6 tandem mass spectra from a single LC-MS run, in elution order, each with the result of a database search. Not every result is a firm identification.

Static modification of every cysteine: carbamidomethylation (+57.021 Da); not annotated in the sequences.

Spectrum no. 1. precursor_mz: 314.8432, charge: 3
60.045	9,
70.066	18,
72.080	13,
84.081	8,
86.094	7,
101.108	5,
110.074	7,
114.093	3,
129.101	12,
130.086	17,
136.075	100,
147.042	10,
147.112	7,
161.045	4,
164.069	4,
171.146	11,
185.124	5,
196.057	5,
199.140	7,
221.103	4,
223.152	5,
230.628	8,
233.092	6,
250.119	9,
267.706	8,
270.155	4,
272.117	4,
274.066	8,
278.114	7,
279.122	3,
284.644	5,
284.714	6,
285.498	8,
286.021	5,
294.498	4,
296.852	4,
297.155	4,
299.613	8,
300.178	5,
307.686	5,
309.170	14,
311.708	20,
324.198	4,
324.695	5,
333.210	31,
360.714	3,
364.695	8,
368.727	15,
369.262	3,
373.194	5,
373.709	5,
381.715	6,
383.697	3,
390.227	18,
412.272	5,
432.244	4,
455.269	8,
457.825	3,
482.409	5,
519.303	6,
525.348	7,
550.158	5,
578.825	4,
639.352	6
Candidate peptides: {"YNPIHK(carb)K": "60%", "(carb)-YNPIHKK": "20%"}
What each peak is (first sequence): 70.07 [imm P] | 84.08 [imm K-NH3] | 86.09 [imm L/I] | 101.11 [imm K] | 110.07 [imm H] | 129.10 [y1-H2O+] | 130.09 [y1-NH3+] | 136.08 [imm Y] | 147.11 [y1+] | 250.12 [a2+] | 278.11 [b2+] | 309.17 [p-NH3+++] | 324.70 [y5-NH3++] | 333.21 [y5++] | 381.72 [y6-NH3++] | 390.23 [y6++] | 455.27 [y3+] | 519.30 [int(PIHK(carb))]

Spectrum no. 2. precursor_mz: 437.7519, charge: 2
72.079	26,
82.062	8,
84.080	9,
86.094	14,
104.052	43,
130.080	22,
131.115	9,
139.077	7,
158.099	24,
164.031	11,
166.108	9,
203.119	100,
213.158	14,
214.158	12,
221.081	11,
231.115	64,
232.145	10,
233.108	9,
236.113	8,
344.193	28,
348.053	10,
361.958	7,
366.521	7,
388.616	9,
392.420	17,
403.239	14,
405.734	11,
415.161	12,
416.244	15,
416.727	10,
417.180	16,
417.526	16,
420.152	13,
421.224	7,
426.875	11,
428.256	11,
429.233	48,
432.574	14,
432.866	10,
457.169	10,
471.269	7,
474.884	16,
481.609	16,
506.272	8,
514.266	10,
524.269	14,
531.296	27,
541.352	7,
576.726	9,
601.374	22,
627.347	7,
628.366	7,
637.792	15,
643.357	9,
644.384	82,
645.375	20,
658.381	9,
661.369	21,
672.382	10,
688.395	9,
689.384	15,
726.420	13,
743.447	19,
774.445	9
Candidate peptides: {"MVLQK(carb)GR": "90%"}
What each peak is: 72.08 [imm V] | 86.09 [imm L/I] | 104.05 [imm M] | 203.12 [a2+] | 213.16 [int(VL)] | 231.12 [b2+] | 344.19 [b3+] | 403.24 [y3+] | 429.23 [p-NH3++] | 514.27 [y4-NH3+] | 531.30 [y4+] | 627.35 [y5-NH3+] | 643.36 [b5+] | 644.38 [y5+] | 726.42 [y6-NH3+] | 743.45 [y6+]

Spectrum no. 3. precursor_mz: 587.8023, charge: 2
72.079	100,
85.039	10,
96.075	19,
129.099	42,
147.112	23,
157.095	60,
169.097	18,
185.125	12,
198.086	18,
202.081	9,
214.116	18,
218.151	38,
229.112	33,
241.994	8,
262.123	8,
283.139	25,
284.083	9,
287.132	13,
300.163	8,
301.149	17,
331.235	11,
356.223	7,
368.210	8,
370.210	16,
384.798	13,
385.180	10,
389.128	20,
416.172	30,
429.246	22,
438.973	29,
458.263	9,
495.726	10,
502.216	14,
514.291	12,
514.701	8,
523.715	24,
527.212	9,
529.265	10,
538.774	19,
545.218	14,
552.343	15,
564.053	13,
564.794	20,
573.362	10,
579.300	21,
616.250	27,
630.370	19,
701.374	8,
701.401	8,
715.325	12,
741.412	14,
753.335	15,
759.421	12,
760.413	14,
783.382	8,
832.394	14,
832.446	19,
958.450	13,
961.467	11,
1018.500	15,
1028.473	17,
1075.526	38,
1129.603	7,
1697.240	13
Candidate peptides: {"TNEAEAVELAK": "75%"}
What each peak is: 72.08 [imm V] | 147.11 [y1+] | 198.09 [b2-H2O+] | 218.15 [y2+] | 331.24 [y3+] | 416.17 [b4+] | 527.21 [b5-H2O+] | 545.22 [b5+] | 616.25 [b6+] | 630.37 [y6+] | 715.33 [b7+] | 741.41 [y7-H2O+] | 759.42 [y7+] | 1028.47 [b10+]

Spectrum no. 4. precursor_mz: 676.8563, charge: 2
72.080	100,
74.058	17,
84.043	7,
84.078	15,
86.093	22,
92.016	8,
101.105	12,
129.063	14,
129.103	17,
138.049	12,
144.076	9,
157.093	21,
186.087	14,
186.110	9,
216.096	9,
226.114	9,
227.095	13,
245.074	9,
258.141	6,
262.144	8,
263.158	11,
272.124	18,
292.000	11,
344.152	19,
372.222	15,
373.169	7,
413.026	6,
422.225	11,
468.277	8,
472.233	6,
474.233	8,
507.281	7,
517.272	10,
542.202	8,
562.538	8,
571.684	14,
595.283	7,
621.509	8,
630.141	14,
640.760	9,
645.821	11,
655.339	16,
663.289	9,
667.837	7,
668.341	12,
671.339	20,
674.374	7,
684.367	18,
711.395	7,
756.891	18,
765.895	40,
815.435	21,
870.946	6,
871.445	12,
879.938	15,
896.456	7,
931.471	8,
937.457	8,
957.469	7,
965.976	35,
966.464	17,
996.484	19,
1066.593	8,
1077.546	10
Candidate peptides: {"TNAGILLPESSTK with a sodium ion in place of a proton (+21.982 Da) (unlocalised)": "30%"}
What each peak is: 74.06 [a1+] | 86.09 [imm L/I] | 101.11 [imm K] | 216.10 [b2+] | 344.15 [b4+] | 422.23 [y4+] | 667.84 [p-H2O++] | 668.34 [p-NH3++] | 896.46 [y8+] | 931.47 [b9+] | 1066.59 [y10+]

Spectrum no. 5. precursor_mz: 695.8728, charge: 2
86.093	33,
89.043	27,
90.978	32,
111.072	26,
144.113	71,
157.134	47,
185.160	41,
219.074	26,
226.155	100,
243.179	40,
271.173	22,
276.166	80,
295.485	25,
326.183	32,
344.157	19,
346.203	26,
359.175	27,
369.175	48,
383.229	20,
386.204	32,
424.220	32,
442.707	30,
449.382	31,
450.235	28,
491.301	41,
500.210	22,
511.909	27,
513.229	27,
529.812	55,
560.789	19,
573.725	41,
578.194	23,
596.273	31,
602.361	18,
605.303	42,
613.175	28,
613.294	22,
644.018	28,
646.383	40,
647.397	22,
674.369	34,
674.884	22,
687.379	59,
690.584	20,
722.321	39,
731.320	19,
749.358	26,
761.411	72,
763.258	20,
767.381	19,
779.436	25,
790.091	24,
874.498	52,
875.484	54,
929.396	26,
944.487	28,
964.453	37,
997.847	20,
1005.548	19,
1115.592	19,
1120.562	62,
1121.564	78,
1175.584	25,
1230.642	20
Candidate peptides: {"K(carb)VDMLDGVTITR": "90%"}
What each peak is: 86.09 [imm L/I] | 144.11 [a1+] | 243.18 [a2+] | 271.17 [b2+] | 276.17 [y2+] | 369.18 [b3-NH3+] | 386.20 [b3+] | 442.71 [b8-NH3++] | 500.21 [b4-NH3+] | 560.79 [y10++] | 613.29 [b5-NH3+] | 646.38 [y6+] | 761.41 [y7+] | 874.50 [y8+] | 1005.55 [y9+] | 1115.59 [b10+] | 1120.56 [y10+] | 1121.56 [y10+ iso1]

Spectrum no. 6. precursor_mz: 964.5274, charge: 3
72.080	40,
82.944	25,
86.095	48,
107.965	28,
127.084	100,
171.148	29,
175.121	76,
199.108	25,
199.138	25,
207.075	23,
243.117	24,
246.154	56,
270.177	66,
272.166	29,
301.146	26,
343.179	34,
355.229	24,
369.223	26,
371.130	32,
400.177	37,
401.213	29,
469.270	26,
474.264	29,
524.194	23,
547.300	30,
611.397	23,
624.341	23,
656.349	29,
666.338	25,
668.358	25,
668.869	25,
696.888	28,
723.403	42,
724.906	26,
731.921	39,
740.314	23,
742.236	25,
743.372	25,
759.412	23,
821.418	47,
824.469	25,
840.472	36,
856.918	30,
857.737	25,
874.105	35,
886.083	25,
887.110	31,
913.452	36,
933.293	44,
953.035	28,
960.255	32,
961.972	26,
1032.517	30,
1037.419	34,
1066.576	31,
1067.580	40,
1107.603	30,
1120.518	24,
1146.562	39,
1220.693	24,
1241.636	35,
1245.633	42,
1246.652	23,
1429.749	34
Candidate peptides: {"VVAPTPEQITAIK(carb)AAIVNSQTLEEVAR": "35%"}
What each peak is: 72.08 [imm V] | 86.10 [imm L/I] | 171.15 [a2+] | 175.12 [y1+] | 246.15 [y2+] | 270.18 [b3+] | 301.15 [int(VNS)] | 355.23 [int(AAIV)] | 474.26 [y4+] | 666.34 [int(PTPEQI)] | 723.40 [b14-NH3++] | 731.92 [b14++] | 1032.52 [y9+] | 1107.60 [b11+] | 1146.56 [y10+] | 1220.69 [b12+] | 1245.63 [y11+] | 1429.75 [y13+]

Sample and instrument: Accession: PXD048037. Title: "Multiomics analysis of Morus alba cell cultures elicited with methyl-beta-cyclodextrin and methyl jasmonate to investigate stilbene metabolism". The biological source of the sample is Morus alba. Morus alba cell suspension cultures were elicited with methyl-beta-cyclodextrin plus methyl jasmonate to study stilbene biosynthesis. Elicited and control cultures were sampled over a time course, and label-free proteomics was run at 24, 48 and 72 hours alongside RNA-seq used to reannotate the genome. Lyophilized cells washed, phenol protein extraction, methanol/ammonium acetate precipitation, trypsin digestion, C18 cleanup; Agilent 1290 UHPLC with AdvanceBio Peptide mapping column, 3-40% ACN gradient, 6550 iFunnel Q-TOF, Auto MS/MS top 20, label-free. Experimental condition: material: suspension culture cells; extract: total protein, phenol extraction, tryptic digest. Proteins were digested with trypsin. These are CID spectra acquired on 6550 iFunnel Q-TOF LC/MS.